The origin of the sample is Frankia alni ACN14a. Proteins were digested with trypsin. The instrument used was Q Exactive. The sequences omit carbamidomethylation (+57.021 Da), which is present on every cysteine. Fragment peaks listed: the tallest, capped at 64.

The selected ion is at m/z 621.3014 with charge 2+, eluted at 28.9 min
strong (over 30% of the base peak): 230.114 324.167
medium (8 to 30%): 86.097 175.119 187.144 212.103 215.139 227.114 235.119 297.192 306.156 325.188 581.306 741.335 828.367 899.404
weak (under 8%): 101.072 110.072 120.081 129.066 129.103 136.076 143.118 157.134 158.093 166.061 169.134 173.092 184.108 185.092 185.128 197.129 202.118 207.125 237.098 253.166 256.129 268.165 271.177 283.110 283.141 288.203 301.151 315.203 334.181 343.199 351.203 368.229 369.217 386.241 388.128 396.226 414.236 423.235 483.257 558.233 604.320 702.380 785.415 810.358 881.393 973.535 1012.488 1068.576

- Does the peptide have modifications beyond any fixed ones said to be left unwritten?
  No modification to report.

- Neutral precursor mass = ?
  With 1.00728 as the proton mass, (m/z − 1.00728) × 2 = 1240.588 Da.

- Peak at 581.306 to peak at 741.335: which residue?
  Spacing 160.029 -> cysteine (C) with carbamidomethylation, residue mass 160.031.

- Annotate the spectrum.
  {"227.114": "y2", "324.167": "y3", "423.235": "y4", "581.306": "y6", "741.335": "y7", "828.367": "y8", "899.404": "y9", "1012.488": "y10", "129.066": "b2", "230.114": "b3", "343.199": "b4", "414.236": "b5", "306.156": "y3-H2O", "810.358": "y8-H2O", "881.393": "y9-H2O", "212.103": "b3-H2O", "325.188": "b4-H2O", "396.226": "b5-H2O", "483.257": "b6-H2O", "101.072": "a2", "202.118": "a3", "315.203": "a4", "386.241": "a5", "157.134": "LA-CO internal", "169.134": "VP-CO internal", "173.092": "AT internal", "185.128": "LA internal", "187.144": "TL-CO internal", "197.129": "VP internal", "207.125": "PH-CO internal", "215.139": "TL internal", "235.119": "PH internal", "86.097": "L/I immonium", "110.072": "H immonium"}

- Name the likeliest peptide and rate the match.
  GATLASCGTVPHA (secure, 99%)